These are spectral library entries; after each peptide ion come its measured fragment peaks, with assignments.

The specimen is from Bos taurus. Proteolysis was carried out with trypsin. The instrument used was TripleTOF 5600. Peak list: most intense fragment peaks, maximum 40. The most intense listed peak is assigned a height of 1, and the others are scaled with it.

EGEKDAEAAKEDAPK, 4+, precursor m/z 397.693
84.0837:0.167
102.0604:0.100
129.1063:0.742
130.1020:0.084
147.1157:0.184 = y1+
155.0867:0.084
159.0835:0.067
169.0690:0.067
173.0961:0.067
195.1165:0.068
226.1623:0.147
240.1434:0.100
244.1691:0.524 = y2+
254.1286:0.084
315.2002:0.367 = y3+
344.2187:0.068
379.7141:0.344 = y7++
426.2086:0.254 = b4-H2O+
431.2497:0.068
444.2158:0.135 = b4+
452.2455:0.067
470.7548:0.282 = y9-H2O++
479.7512:0.184 = y9++
505.2249:0.084
515.2582:0.217 = y10++
523.2352:0.333
541.2409:1.000 = b5-H2O+
559.2834:0.284 = y5+
584.2849:0.117
586.2954:0.101
594.2631:0.167
612.2783:0.637 = b6-H2O+
626.3010:0.134
628.2874:0.084 = b12-H2O++
687.3875:0.229 = y6+
697.3308:0.101
723.3038:0.167
758.4151:0.187 = y7+
829.4585:0.449 = y8+
941.4986:0.105
Est. probability: 0.99

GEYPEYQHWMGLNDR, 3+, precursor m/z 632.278
91.0563:0.035
110.0716:0.045 = immonium H
136.0759:1.000 = immonium Y
141.0673:0.058
159.0831:0.301
175.1189:0.107 = y1+
187.0703:0.165 = b2+
199.1083:0.100 = internal PE-CO
227.1036:0.180 = internal PE
249.0977:0.031
265.1208:0.033
324.1461:0.053 = internal HW
390.1689:0.092
404.1857:0.039 = y3+
407.1922:0.035
490.2292:0.028
517.2711:0.032 = y4+
518.2245:0.107 = internal PEYQ
540.2195:0.037
557.2669:0.026 = y5-NH3+
570.2525:0.026 = y9-NH3++
574.2946:0.455 = y5+
627.2838:0.119
655.2861:0.136 = internal PEYQH
705.3329:0.761 = y6+
773.3453:0.343 = y12++
818.3421:0.035
841.3608:0.033 = internal PEYQHW
891.4117:0.743 = y7+
972.4080:0.028
1028.4703:0.637 = y8+
1139.5048:0.059 = y9-NH3+
1156.5303:0.157 = y9+
1319.5967:0.159 = y10+
1371.5760:0.026
1430.6353:0.038 = y11-H2O+
1448.6327:0.042
1448.6404:0.056 = y11+
1546.6886:0.118
1708.7576:0.039 = y13+
Est. probability: 0.99

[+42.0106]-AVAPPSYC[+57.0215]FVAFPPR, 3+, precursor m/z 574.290
116.0798:0.283
117.0593:0.283
175.1157:0.283 = y1+
176.1225:0.283
177.1097:0.283
181.1335:0.283
201.1297:0.425
213.1210:1.000 = b2+
254.1502:0.514
297.0414:0.283
382.1988:0.283
393.1309:0.283
404.0892:0.425
417.2198:0.283
427.1975:0.283
462.2266:0.283
468.1306:0.425
513.2474:0.283
516.2997:0.283 = y4+
587.2382:0.142
587.3275:0.283 = y5+
588.3353:0.708
605.2440:0.283
633.3071:0.283
686.3858:0.850 = y6+
719.3558:0.425 = y12++
747.3870:0.425
752.2923:0.283
808.4268:0.283
823.3634:0.567
842.3829:0.283
851.3607:0.425
852.4160:0.283
978.4962:0.326
993.4815:0.567 = y8+
995.4767:0.283
1243.5996:0.425 = y10+
1245.6111:0.283
1340.6349:0.425 = y11+
1545.6692:0.126
Est. probability: 0.99

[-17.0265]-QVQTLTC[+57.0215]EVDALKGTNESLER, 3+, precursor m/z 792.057
84.0817:0.157 = immonium K-NH3
86.1007:0.157
129.0643:0.157
171.0801:0.157
175.1188:0.314 = y1+
195.0739:0.157
211.1055:0.265 = b2+
212.1008:0.209
213.0946:0.262
215.1363:0.157
229.1351:0.157
262.0871:0.157 = internal TC[+57.0215]
300.1266:0.419
339.1687:0.442 = b3+
398.2184:0.157
422.2050:0.651 = b4-H2O+
437.2101:0.105
440.2199:0.209 = b4+
441.1549:0.105
504.1893:0.157
517.2668:0.105 = y9++
525.2404:0.105
535.2873:0.186 = b5-H2O+
539.9043:0.105
560.2442:0.137
739.2921:0.105
743.4214:0.130
766.3600:0.157
857.3909:0.125
861.3923:0.157
905.4266:1.000 = y8+
967.4720:0.118
1033.5358:0.523 = y9+
1146.6667:0.105
1147.6145:0.262
1217.6609:0.441 = y11+
1218.6353:0.117
1332.6787:0.523 = y12+
1431.7421:0.157 = y13+
1821.8582:0.441 = y16+
Est. probability: 0.99

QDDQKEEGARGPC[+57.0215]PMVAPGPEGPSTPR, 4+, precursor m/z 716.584
155.0830:0.049 = internal GP
199.1069:0.085 = internal TP
226.1057:0.050
227.1054:0.081
229.1025:0.045 = internal PM
244.0930:0.047 = b2+
272.1703:0.045 = y2+
284.1273:0.135
341.1086:0.045 = b3-H2O+
359.1196:0.062 = b3+
381.1770:0.067 = internal PGPE
460.2462:0.050 = y4+
557.3052:0.321 = y5+
571.2736:0.046
596.3131:0.045 = y6-H2O+
597.2894:0.063
614.3259:1.000 = y6+
710.2827:0.045
725.3537:0.055 = y7-H2O+
728.3040:0.076
743.3644:0.273 = y7+
804.3585:0.078
827.3624:0.072
840.4191:0.560 = y8+
850.3658:0.107 = b15++
877.3860:0.054
897.4438:0.616 = y9+
994.4928:0.990
994.4963:0.281 = y10+
1065.5416:0.117 = y11+
1085.4526:0.059
1363.5920:0.050
1380.5962:0.082
1453.5918:0.068
1471.6250:0.099 = b13+
1623.7125:0.044
1682.6915:0.081 = b15-NH3+
1700.7236:0.052
1851.8315:0.069 = b17-H2O+
1869.8062:0.081 = b17+
Est. probability: 0.99